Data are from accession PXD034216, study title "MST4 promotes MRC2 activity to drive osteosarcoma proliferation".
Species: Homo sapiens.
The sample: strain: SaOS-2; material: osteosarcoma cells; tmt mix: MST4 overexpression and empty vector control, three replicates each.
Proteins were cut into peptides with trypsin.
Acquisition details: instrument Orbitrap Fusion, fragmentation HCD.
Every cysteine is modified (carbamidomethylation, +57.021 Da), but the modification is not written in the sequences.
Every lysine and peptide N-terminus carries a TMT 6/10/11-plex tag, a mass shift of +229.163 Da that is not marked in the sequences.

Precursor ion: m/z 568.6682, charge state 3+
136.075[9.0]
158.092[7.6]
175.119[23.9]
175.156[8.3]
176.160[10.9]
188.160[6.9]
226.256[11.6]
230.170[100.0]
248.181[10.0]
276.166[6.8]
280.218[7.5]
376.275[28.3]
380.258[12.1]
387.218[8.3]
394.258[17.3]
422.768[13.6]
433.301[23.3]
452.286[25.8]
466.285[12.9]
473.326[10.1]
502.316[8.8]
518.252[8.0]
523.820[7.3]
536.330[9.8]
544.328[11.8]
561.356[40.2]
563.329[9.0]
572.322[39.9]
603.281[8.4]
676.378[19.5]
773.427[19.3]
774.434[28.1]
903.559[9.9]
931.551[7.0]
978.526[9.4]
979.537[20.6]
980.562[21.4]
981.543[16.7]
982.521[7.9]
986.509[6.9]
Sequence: KAEGSPN(+0.98)QGK
Posterior probability: 99%
Other contenders: n/a
Modified residues: deamidation on N7
Monoisotopic mass: 1702.9822 Da
Mass error: +0.3 ppm
Cleavages seen: 7 of 9
Taxon: Homo sapiens
Precursor neutral mass: 1702.983 Da
Annotation: 230.170 = tag ion | 561.356 = y3 | 572.322 = b7^2 | 376.275 = y1 | 433.301 = y2 | 676.378 = y4 | 773.427 = y5 | 394.258 = b3^2 | 422.768 = b4^2 | 466.285 = b5^2 | 544.328 = y3-NH3 | 903.559 = a5 | 563.329 = b7-H2O^2 | 387.218 = y5^2 | 931.551 = b5